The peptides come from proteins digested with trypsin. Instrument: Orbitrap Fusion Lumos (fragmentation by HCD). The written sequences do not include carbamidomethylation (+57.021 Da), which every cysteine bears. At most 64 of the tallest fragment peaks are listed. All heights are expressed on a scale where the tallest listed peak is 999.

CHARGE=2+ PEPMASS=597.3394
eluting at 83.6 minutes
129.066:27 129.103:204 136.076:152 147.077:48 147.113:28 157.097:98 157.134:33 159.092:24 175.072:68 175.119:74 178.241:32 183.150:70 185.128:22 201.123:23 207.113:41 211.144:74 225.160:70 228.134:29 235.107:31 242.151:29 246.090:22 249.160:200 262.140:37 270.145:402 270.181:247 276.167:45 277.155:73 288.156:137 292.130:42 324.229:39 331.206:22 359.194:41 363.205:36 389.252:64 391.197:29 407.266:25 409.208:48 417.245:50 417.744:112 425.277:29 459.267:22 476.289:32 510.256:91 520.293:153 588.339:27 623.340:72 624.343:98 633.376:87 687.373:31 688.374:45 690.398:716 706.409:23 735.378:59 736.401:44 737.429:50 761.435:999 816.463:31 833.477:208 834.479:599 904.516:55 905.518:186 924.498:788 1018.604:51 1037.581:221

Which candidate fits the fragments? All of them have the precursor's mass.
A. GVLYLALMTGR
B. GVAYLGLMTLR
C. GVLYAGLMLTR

Chosen: C (GVLYAGLMLTR). In terms of matched b and y ions, the counts are 6 for A, 9 for B and 11 for C.

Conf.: 99%
Explained peaks: 129.07 int. AG, 129.10 a2, 136.08 Imm-Y, 157.10 b2, 175.12 y1, 207.11 int. YA-CO, 235.11 int. YA, 242.15 int. AGL, 249.16 int. LY-CO, 270.18 b3, 276.17 y2, 277.16 int. LY, 292.13 int. YAG, 389.25 y3, 459.27 int. LMLT, 520.29 y4, 588.34 precursor-H2O²⁺, 633.38 y5, 690.40 y6, 761.44 y7, 924.50 y8, 1037.58 y9